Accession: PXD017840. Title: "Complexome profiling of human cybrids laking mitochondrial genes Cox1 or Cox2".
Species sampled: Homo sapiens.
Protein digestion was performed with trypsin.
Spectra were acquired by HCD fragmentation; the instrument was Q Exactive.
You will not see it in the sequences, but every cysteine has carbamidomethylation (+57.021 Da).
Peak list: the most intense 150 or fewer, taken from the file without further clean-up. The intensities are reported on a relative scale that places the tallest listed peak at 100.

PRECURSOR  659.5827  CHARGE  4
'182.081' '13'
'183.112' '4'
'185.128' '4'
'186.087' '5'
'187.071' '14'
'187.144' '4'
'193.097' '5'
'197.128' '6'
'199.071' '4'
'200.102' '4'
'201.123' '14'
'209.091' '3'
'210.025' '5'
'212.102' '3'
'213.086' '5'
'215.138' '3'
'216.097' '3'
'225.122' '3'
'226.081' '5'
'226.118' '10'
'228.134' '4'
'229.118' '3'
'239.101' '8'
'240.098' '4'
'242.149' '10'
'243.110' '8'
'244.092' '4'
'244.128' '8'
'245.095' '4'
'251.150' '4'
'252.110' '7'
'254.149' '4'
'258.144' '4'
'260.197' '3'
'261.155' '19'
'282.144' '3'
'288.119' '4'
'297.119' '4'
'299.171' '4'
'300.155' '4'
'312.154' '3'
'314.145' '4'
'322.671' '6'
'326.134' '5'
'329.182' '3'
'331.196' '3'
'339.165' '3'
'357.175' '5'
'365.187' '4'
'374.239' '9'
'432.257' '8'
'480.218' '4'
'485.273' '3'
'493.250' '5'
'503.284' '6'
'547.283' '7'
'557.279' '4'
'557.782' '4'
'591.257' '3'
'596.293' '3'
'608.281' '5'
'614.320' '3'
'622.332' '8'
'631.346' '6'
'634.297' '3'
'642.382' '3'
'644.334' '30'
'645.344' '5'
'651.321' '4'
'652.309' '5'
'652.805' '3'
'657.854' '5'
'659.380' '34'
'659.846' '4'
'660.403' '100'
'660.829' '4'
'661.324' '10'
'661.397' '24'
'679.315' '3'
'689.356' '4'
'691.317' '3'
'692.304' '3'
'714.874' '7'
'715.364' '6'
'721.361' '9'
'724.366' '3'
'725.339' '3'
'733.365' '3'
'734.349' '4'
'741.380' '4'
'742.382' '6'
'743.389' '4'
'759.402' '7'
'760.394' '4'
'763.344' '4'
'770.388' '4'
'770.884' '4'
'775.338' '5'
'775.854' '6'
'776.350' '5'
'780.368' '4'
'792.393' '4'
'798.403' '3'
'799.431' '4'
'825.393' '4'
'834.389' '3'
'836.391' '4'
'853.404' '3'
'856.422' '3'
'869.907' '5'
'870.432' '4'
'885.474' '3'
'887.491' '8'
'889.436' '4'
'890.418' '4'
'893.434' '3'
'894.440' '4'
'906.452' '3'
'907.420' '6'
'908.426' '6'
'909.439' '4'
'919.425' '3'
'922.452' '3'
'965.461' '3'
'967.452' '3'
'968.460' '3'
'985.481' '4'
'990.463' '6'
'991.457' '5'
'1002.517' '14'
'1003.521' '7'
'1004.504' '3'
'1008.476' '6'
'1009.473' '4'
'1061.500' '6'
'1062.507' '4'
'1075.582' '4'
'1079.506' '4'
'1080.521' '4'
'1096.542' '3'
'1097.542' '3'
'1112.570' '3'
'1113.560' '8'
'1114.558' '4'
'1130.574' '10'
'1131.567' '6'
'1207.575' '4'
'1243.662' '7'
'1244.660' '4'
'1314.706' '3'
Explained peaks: 187.071 (b2) | 244.128 (y2-17) | 261.155 (y2) | 282.144 (b3-18) | 288.119 (int. DTA) | 299.171 (int. NAL) | 300.155 (b3) | 314.145 (int. AQN) | 357.175 (int. DLQ) | 374.239 (y3) | 480.218 (int. NHLD) | 485.273 (y4-18) | 493.250 (y8-17(2+)) | 503.284 (y4) | 557.279 (y9-17(2+)) | 557.782 (y9-17(2+) isotope) | 614.320 (y5-17) | 622.332 (y10(2+)) | 631.346 (y5) | 651.321 (a6) | 652.309 (b12-18(2+)) | 652.805 (b12-18(2+) isotope) | 657.854 (y11(2+)) | 679.315 (b6) | 714.874 (y12(2+)) | 741.380 (y6-18) | 742.382 (y6-17) | 743.389 (y6-17 isotope) | 759.402 (y6) | 770.388 (y13-17(2+)) | 770.884 (y13-17(2+) isotope) | 792.393 (b7) | 856.422 (y15-17(2+)) | 887.491 (y7) | 907.420 (b8) | 908.426 (b8 isotope) | 922.452 (y16(2+)) | 985.481 (y8-17) | 990.463 (b9-18) | 1002.517 (y8) | 1003.521 (y8 isotope) | 1008.476 (b9) | 1009.473 (b9 isotope) | 1061.500 (b10-18) | 1062.507 (b10-18 isotope) | 1079.506 (b10) | 1112.570 (y9-18) | 1113.560 (y9-17) | 1114.558 (y9-17 isotope) | 1130.574 (y9) | 1207.575 (b11) | 1243.662 (y10) | 1244.660 (y10 isotope) | 1314.706 (y11)
ID: ADLQNHLDTAQNALQDKQQELNK
Probability correct: 0.99
Lower-ranked matches: nothing close
PTMs: none | Elemental formula: C109H179N35O41 | Explained intensity: 33% | Bond coverage: 18 of 22 | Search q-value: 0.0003 | Protein match: Early endosome antigen 1 (EEA1, Q15075) | Protein's organism: Homo sapiens | Observed mass: 2634.302 Da